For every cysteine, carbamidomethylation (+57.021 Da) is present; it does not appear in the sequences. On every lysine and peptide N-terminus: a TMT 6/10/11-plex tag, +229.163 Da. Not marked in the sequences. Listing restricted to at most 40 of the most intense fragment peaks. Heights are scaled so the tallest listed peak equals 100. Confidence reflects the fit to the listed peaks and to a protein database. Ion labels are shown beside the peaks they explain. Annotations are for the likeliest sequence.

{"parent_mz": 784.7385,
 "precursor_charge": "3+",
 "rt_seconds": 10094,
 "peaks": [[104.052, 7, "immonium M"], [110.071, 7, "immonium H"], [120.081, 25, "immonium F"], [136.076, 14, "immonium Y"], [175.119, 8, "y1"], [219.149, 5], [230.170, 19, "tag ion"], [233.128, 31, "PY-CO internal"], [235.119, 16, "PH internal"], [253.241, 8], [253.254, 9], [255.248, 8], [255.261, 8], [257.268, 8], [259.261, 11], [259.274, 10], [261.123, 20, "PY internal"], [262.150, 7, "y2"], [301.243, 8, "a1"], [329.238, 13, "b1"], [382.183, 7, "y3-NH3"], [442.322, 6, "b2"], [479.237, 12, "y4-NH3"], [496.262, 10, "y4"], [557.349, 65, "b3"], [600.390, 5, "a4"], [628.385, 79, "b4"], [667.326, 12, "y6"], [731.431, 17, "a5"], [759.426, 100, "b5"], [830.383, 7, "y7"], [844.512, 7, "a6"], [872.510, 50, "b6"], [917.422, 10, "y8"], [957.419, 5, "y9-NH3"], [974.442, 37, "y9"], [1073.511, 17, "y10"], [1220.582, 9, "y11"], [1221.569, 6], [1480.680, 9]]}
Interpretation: VLDAMLPYFVGSYGNPHSR
Certainty: 99%
Mass error: +0.1 ppm
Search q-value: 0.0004
From protein: Cysteine desulfurase (MGAL_10B085461, A0A8B6GZT3)
Position in protein: 75-93
Species: Mytilus galloprovincialis
Observed mass: 2351.194 Da

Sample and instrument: This sample is of Mytilus galloprovincialis origin. Conditions of this sample: material: oocytes; multiplexed conditions: seawater control, DMSO 1.5 M, ethylene glycol 1.5 M, each cryoprotectant with flash freezing or monitored slow freezing; fraction: 8. The protein sample was treated with trypsin for digestion. What were the spectra measured on? LTQ Orbitrap Elite.